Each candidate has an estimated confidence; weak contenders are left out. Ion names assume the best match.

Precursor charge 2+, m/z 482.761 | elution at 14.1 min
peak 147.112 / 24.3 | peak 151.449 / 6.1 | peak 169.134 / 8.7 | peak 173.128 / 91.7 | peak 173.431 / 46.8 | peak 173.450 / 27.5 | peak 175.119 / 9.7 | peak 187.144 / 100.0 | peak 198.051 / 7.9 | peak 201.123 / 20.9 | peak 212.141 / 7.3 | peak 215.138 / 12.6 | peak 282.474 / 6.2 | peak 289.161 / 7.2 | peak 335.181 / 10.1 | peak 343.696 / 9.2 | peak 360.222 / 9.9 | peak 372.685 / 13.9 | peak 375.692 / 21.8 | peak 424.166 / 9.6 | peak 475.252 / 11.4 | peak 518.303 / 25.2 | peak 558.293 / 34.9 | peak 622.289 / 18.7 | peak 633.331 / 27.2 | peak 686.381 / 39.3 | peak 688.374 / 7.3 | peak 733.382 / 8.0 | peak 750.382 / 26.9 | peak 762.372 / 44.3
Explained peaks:
ion	m/z
y1 +K	147.11
y3 +NV	360.22
y4 +D	475.25
y5 +M[Oxidation]	622.29
y6 +K	750.38
y6²⁺	375.69
b2 +TL	215.14
y6-CH4SO	686.38
y6-CH4SO²⁺	343.70
a2	187.14
Ranked matches:
1. TLKM[Oxidation]DNVK [confident, 99%]
PTMs: oxidation on M4; Chemical formula: C40H73N11O14S; Calculated mass: 963.5059 Da; Cleavages seen: 5 of 7; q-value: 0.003; Source protein: ATP-dependent RNA helicase CshA (CD630_07610, Q189V7); Neutral mass: 963.507 Da; Stretches of unproven order: T1-L2, N6-V7

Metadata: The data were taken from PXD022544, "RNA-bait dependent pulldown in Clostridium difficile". Sample from Clostridioides difficile 630. The proteins underwent trypsin digestion. Setup: Orbitrap Fusion, HCD.